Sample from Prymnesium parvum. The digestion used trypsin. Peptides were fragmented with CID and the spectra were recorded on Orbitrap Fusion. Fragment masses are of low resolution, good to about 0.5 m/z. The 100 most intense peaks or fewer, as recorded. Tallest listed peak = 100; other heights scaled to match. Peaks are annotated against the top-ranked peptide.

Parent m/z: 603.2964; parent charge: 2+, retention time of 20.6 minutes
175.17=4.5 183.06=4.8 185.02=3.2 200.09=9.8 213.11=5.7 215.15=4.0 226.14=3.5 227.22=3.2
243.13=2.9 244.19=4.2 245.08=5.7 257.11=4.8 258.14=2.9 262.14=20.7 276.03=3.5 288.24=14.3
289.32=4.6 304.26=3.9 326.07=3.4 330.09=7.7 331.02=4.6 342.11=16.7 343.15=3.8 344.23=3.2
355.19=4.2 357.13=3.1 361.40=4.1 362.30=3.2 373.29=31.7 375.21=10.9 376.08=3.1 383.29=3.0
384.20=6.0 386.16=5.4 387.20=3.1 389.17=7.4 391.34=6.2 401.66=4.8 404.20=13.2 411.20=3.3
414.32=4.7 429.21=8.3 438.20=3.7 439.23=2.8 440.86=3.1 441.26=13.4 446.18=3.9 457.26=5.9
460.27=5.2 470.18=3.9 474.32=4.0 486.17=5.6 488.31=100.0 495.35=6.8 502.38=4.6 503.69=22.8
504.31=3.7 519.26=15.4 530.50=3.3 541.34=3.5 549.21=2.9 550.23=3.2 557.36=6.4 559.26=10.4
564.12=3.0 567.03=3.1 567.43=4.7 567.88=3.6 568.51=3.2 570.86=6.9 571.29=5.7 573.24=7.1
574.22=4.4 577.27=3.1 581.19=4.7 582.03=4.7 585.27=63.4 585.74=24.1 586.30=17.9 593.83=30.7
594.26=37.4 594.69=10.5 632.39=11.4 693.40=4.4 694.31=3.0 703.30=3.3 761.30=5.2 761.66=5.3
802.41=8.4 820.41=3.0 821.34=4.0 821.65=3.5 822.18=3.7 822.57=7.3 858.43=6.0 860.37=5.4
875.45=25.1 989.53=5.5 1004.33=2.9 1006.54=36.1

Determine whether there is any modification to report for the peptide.
No modifications to list.

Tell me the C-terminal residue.
Arginine (R)

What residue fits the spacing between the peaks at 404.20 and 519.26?
The two peaks differ by 115.06; this matches aspartate (D), residue mass 115.03.

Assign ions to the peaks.
594.26 = p-H2O^2, 1006.54 = y(8), 875.45 = y(7), 503.69 = y(8)^2, 519.26 = y(4), 404.20 = y(3), 632.39 = y(5), 200.09 = b(2), 802.41 = b(7), 429.21 = y(7)-H2O^2, 858.43 = y(7)-NH3, 183.06 = b(2)-NH3, 175.17 = y(1)

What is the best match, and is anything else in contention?
AQMNEIDTKR (firm, 99%)

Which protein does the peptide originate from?
Uncharacterized protein (AB1Y20_000244, A0AB34K4V7), residues 78 to 87.

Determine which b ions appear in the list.
b2 and b7.